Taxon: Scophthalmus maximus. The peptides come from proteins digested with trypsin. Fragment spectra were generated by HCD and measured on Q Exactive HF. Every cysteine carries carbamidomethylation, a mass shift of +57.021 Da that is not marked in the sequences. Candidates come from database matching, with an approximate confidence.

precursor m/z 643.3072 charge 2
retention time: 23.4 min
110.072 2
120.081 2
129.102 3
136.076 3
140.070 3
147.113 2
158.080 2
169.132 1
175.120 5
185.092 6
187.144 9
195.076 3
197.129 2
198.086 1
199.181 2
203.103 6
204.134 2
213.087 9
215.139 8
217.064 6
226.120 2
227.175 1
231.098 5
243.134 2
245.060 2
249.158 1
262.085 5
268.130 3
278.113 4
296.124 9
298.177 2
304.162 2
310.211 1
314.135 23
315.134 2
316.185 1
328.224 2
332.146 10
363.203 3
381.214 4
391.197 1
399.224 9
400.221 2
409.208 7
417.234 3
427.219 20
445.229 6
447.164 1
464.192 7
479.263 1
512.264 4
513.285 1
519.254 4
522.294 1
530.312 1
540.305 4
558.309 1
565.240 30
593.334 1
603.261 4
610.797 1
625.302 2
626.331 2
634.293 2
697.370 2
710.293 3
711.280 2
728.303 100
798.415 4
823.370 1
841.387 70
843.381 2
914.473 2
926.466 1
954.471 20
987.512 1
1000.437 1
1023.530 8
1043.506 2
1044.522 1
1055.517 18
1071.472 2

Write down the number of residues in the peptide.
10 amino acid residues.

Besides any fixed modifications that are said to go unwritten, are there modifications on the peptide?
No, nothing to report.

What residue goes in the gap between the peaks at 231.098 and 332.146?
Gap: 101.048 | Match: threonine (T) | Residue mass: 101.048

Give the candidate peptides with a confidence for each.
ETTLLYTCER
How sure: very high

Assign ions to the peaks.
y5 at 728.303 | y6 at 841.387 | y4 at 565.240 | b3-18 at 314.135 | y7 at 954.471 | b4-18 at 427.219 | y8 at 1055.517 | b3 at 332.146 | b2-18 at 213.087 | internal-TL-28 at 187.144 | internal-TL at 215.139 | y3 at 464.192 | a2 at 203.103 | b4 at 445.229 | y1 at 175.120 | internal-TC at 262.085 | b2 at 231.098 | b5-18 at 540.305 | y8-18^2+ at 519.254 | y5-18 at 710.293 | Imm-Y at 136.076 | a4 at 417.234 | internal-LL-28 at 199.181 | y5-17 at 711.280 | internal-TL-18 at 197.129 | internal-TTL-18 at 298.177 | internal-TLL at 328.224 | y2 at 304.162 | y6-18 at 823.370 | b5 at 558.309 | internal-TTL at 316.185 | internal-LL at 227.175 | internal-TLL-18 at 310.211 | y3-17 at 447.164

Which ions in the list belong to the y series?
y1, y2, y3, y4, y5, y6, y7 and y8.